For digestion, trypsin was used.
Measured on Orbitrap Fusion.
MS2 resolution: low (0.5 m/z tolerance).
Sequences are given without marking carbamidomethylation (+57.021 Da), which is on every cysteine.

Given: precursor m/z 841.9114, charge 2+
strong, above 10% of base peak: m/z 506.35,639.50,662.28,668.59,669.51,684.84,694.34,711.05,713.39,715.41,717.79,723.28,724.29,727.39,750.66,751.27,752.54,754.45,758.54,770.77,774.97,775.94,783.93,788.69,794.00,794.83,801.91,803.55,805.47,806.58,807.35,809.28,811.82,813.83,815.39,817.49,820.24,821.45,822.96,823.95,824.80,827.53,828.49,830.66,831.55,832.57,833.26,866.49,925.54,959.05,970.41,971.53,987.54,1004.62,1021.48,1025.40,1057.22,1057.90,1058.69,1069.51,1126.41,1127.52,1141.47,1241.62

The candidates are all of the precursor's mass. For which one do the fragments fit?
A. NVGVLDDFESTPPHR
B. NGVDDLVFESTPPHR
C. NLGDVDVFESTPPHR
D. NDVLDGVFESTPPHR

Best fit: D

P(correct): 99%
Peak labels:
  506.35 y4
  694.34 y6
  713.39 b7
  727.39 y13^2
  832.57 precursor-H2O^2
  970.41 y8
  971.53 y8+i
  1069.51 y9
  1126.41 y10
  1127.52 y10+i
  1241.62 y11